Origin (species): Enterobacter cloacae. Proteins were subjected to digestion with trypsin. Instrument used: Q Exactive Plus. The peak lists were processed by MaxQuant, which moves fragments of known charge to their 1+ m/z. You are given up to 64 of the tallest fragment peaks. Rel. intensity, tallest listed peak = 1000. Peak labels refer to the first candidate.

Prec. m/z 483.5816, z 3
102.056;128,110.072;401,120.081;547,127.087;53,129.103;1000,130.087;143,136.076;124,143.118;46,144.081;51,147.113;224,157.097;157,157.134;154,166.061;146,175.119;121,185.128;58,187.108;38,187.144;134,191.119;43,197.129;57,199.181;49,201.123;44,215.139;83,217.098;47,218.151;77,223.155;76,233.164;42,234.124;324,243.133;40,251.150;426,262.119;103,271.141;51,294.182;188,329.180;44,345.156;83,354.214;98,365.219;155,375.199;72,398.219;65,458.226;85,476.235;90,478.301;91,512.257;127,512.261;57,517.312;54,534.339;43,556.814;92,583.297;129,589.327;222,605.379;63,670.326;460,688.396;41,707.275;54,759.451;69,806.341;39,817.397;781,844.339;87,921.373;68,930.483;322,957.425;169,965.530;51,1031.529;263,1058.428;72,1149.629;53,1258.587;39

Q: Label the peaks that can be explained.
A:
129.103 a(2)
817.397 y(7)
120.081 immonium F
670.326 y(6)
110.072 immonium H
234.124 internal-NF-28
930.483 y(8)
1031.529 y(9)
157.097 b(2)
187.144 internal-TL-28
583.297 y(5)
102.056 immonium E
512.257 y(4)
175.119 y(1)
262.119 internal-NF
215.139 internal-TL
375.199 y(3)
197.129 internal-TL-18
271.141 b(3)

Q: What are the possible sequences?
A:
#1 GVNFTLFSAHAER (0.99)

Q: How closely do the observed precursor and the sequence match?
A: The calculated m/z is 483.5809, so the error is +1.5 ppm.

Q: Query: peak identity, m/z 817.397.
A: m/z 817.397 represents y(7), namely the last 7 residues (FSAHAER), charge 1+.